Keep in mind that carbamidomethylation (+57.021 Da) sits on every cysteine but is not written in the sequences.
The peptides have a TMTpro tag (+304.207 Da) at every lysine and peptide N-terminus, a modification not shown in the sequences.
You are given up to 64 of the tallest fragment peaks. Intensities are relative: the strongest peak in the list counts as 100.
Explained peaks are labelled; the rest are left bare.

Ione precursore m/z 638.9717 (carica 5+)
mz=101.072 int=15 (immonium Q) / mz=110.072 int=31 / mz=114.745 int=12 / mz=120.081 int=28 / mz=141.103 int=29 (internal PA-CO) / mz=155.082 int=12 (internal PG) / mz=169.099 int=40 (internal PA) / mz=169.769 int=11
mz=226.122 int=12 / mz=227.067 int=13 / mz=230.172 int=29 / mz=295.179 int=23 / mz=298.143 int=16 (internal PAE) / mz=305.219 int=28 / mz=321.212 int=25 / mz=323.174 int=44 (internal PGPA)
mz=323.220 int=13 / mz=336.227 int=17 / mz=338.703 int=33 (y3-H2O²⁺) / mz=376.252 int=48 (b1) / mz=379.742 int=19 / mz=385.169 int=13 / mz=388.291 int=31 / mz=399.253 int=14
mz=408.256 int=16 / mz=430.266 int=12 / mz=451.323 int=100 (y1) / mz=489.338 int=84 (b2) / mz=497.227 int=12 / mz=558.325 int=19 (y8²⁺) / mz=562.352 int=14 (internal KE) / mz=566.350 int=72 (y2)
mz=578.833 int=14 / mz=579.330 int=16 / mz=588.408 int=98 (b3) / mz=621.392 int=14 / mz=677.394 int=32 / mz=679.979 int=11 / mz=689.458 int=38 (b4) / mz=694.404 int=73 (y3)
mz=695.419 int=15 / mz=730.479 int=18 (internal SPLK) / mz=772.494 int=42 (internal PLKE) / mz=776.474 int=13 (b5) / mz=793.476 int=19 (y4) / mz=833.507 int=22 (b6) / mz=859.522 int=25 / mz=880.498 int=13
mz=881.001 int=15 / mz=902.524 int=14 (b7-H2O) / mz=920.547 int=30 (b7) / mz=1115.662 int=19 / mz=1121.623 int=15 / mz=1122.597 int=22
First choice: ALVTSGSPAESPLKEPGPAVQDK
Est. probability: 99%
Matched intensity: 61%; Bonds covered: 12 of 22; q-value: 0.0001; Source protein: Capping protein inhibiting regulator of actin like (Cracdl, E9Q3M9); Observed mass: 3189.822 Da; Residues whose order the peaks leave open: P8-E15, P16-A19

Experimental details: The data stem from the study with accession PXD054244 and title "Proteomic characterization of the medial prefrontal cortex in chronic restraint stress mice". The sample material stems from Mus musculus. Sample conditions: material: medial prefrontal cortex. Proteins were digested with trypsin. Mass spectrometer used: Orbitrap Fusion Lumos.